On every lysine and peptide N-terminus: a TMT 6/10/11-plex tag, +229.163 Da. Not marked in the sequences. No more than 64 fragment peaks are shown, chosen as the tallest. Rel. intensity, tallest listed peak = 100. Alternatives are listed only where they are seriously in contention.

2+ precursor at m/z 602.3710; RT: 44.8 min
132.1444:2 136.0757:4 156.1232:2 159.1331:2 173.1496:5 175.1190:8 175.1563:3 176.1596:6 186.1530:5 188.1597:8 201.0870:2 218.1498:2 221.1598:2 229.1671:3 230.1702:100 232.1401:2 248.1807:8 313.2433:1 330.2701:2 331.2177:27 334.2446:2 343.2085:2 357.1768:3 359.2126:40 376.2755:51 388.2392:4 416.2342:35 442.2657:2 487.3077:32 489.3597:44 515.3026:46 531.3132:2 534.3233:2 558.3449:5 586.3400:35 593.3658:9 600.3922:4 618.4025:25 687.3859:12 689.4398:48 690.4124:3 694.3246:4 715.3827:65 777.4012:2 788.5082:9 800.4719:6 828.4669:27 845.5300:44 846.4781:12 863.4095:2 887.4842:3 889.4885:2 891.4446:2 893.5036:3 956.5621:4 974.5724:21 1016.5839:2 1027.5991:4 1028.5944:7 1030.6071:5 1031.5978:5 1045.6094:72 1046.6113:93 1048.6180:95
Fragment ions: y1 +K 376.2755, y2 +L 489.3597, y3 +E 618.4025, y4 +A 689.4398, y5 +V 788.5082, y6 +G 845.5300, b1 +E 359.2126, b2 +G 416.2342, b3 +V 515.3026, b4 +A 586.3400, b5 +E 715.3827, b6 +L 828.4669, y3-H2O 600.3922, a1 331.2177, a2 388.2392, a3 487.3077, a4 558.3449, a5 687.3859, a6 800.4719, precursor-H2O(2+) 593.3658, AE internal 201.0870, GVAE internal 357.1768, cleaved tag 230.1702
Rank 1: EGVAELK
Confidence in the match: 0.99
Calculated monoisotopic mass: 1202.7276 Da; Share of listed intensity explained: 62%; Bonds covered: 6 of 6; From protein: GCS light chain (Gclm, Q9VCW6); Neutral mass: 1202.727 Da

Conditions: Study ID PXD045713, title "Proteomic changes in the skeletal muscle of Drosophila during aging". Organism of origin: Drosophila melanogaster. Experimental condition: run type: fraction series; strain: w1118; material: thorax (skeletal muscle), male; mixed conditions: age 1 week and 8 weeks; fraction: 8. Digest: trypsin. How were the spectra acquired? On Orbitrap Fusion, using HCD.